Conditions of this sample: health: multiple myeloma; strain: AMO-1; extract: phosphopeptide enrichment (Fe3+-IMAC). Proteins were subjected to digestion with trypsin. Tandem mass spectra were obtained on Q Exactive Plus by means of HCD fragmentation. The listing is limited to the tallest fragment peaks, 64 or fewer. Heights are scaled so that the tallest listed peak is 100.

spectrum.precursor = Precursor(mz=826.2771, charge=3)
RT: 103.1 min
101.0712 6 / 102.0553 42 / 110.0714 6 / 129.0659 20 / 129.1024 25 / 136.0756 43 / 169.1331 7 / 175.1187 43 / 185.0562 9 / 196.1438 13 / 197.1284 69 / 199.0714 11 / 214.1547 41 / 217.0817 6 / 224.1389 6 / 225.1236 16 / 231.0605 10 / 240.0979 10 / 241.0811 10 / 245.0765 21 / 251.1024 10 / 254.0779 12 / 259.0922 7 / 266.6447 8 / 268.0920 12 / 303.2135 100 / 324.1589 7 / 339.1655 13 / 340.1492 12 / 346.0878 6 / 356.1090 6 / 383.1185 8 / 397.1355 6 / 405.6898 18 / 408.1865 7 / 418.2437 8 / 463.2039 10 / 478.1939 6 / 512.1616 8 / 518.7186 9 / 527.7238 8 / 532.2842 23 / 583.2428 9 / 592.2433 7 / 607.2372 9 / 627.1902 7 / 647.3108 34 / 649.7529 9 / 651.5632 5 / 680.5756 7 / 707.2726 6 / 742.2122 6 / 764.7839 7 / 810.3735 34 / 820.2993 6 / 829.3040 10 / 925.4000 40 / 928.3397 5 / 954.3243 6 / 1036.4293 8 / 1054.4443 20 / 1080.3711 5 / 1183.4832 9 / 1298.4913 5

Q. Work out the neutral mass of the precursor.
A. From (m/z − 1.00728) × 3 we get 2475.809 Da.

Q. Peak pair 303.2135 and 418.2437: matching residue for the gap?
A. The match is aspartate (D): gap 115.0302, residue mass 115.0269.

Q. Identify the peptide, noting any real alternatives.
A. QIDS(ph)S(ph)EEDDDEEDYDNDKR - confident

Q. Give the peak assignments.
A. 101.07: a1, 102.06: imm. E, 136.08: imm. Y, 175.12: y1, 214.15: a2, 217.08: ED-CO internal, 224.14: b2-H2O, 225.12: b2-NH3, 231.06: DD internal, 241.08: EE-H2O internal, 245.08: ED internal, 259.09: EE internal, 266.64: y4 2+, 303.21: y2, 324.16: y5 2+, 339.17: b3-H2O, 340.15: b3-NH3, 346.09: DDD internal, 405.69: y6 2+, 418.24: y3, 463.20: y7 2+, 518.72: y8-H2O 2+, 527.72: y8 2+, 532.28: y4, 583.24: y9-H2O 2+, 592.24: y9 2+, 647.31: y5, 649.75: y10 2+, 707.27: y11 2+, 764.78: y12 2+, 810.37: y6, 820.30: y13-H2O 2+, 829.30: y13 2+, 925.40: y7, 928.34: y15-H3PO4 2+, 1036.43: y8-H2O, 1054.44: y8, 1183.48: y9

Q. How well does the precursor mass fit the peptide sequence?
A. The error is -0.7 ppm, given a calculated m/z of 826.2777.

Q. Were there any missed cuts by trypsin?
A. 1, on the C-terminal side of K18.

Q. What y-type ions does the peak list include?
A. y1, y2, y3, y4, y5, y6, y7, y8, y9, y10, y11, y12 and y13.

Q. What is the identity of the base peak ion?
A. m/z 303.2135 is assigned as y2, that is, the last 2 residues (KR), charge 1+.